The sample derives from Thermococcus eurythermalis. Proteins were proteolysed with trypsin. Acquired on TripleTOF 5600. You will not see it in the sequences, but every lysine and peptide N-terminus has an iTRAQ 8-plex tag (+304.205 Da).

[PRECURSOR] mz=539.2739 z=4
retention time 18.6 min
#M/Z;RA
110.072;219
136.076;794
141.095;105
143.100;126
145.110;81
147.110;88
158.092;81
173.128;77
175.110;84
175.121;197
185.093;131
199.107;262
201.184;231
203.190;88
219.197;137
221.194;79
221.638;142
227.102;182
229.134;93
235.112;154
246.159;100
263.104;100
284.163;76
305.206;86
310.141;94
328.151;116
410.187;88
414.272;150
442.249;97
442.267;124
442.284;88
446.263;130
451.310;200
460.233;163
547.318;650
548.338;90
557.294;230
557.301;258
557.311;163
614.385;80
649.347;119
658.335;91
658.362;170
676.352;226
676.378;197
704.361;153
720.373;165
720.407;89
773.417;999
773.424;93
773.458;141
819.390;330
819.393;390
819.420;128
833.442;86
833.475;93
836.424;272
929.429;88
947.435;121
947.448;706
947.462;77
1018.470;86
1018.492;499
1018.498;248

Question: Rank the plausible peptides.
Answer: HDFDQAYVTPETTVAR [almost certain, 99%]

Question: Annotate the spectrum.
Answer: [(175.12, "y1"), (246.16, "y2"), (446.26, "y4"), (547.32, "y5"), (676.35, "y6"), (773.42, "y7"), (442.27, "b1"), (221.64, "b1^2"), (557.30, "b2"), (704.36, "b3"), (819.39, "b4"), (410.19, "b4^2"), (947.45, "b5"), (1018.49, "b6"), (158.09, "y1-17"), (229.13, "y2-17"), (658.36, "y6-18"), (929.43, "b5-18"), (414.27, "a1"), (676.38, "a3"), (199.11, "TP internal"), (227.10, "PE internal"), (263.10, "DF internal"), (310.14, "TPE-18 internal"), (328.15, "TPE internal"), (110.07, "Imm-H"), (136.08, "Imm-Y"), (305.21, "cleaved tag")]

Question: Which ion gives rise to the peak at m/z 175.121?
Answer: m/z 175.121 corresponds to y1, i.e. the last residue (R), charge 1+.

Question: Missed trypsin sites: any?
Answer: There are none.

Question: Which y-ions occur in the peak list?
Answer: y1, y2, y4, y5, y6 and y7.